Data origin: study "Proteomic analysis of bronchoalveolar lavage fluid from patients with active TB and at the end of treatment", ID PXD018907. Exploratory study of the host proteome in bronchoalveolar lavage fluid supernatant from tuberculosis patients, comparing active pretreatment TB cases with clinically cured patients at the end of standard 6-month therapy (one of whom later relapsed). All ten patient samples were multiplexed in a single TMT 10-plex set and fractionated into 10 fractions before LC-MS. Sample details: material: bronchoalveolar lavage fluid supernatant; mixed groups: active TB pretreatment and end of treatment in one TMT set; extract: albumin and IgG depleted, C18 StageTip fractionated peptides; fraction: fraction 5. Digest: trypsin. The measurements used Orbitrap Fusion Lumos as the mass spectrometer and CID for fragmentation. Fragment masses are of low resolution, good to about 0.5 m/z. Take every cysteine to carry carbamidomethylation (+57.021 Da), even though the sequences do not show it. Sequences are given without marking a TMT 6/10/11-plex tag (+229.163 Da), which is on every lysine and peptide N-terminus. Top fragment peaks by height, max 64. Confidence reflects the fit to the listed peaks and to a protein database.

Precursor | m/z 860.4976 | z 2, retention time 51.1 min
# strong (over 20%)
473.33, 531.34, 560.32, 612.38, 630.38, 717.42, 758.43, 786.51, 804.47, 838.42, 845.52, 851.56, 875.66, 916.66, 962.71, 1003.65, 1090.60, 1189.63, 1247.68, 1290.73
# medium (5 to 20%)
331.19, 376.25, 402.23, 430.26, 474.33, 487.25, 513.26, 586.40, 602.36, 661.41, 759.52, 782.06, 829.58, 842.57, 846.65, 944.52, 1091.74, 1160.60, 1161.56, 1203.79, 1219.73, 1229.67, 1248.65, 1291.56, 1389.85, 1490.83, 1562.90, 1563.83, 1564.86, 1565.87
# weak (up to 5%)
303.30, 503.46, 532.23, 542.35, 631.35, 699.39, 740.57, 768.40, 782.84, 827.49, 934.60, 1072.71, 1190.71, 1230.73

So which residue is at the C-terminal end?
Lysine, symbol K.

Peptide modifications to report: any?
None.

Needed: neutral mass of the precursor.
1718.981 Da, where the mass equals 2 times (m/z − 1.00728).

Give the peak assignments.
y5 758.43; b8 962.71; y2 473.33; y9 1090.60; y6 845.52; b4 630.38; precursor-H2O++ 851.56; b3 531.34; y11 1290.73; y8 1003.65; b5 717.42; b7 875.66; b6-H2O 786.51; b11 1247.68; y7 916.66; y3 560.32; b6 804.47; b4-H2O 612.38; y10 1189.63; b2 430.26; y12 1389.85; b10 1160.60; y1 376.25; b11-H2O 1229.67; b1 331.19; b3-H2O 513.26; y5 isotope 759.52; a4 602.36; y6 isotope 846.65; y9 isotope 1091.74; b8-H2O 944.52; b11 isotope 1248.65; y4 661.41; a11 1219.73; y11 isotope 1291.56; y2 isotope 474.33; y10-H2O++ 586.40; a2 402.23; b10 isotope 1161.56; a8 934.60; b5-H2O 699.39; y10 isotope 1190.71; b4 isotope 631.35; b11-H2O isotope 1230.73; y5-H2O 740.57; y3-H2O 542.35; y9-H2O 1072.71; a3 503.46; b3 isotope 532.23; a1 303.30; y6-H2O 827.49

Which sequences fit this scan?
  TVTVSSASPTSPK (99%)

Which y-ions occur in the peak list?
y1, y2, y3, y4, y5, y6, y7, y8, y9, y10, y11 and y12.

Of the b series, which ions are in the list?
b1, b2, b3, b4, b5, b6, b7, b8, b10 and b11.